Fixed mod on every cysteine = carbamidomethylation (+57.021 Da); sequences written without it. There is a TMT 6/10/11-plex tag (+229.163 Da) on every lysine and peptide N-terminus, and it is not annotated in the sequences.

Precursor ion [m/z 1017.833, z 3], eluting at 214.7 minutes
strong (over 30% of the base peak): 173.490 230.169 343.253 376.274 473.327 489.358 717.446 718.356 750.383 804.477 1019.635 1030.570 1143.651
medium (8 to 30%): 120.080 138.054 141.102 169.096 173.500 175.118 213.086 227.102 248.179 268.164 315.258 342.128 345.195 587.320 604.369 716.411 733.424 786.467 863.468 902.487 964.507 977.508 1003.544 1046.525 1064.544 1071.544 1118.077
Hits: {"LNFLSPELPAVAEFSTSETM[+15.9949]GHSADR": 0.90}
Theoretical neutral mass: 3050.4858 Da | Bonds covered: 6 of 25 | Precursor neutral mass: 3050.477 Da
Annotated peaks: {"immonium F": 120.080, "y1": 175.118, "whole tag": 230.169, "internal PAV": 268.164, "a1": 315.258, "b1": 343.253, "b4": 717.446, "b5-H2O": 786.467, "b5": 804.477, "b7": 1030.570, "b8": 1143.651}
Likely also present: LDEYLNSPLPDEIDENSM[+15.9949]EDIK/3 at m/z 1018.50, with y1 376.274, y2 489.358, b3 587.320, y4 733.424, b4 750.383, b5 863.468, b6 977.508, b7 1064.544

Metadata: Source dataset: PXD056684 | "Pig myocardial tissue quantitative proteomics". Taxon: Sus scrofa domesticus. The peptides result from digestion with trypsin. Instrument = Orbitrap Fusion; fragmentation = HCD.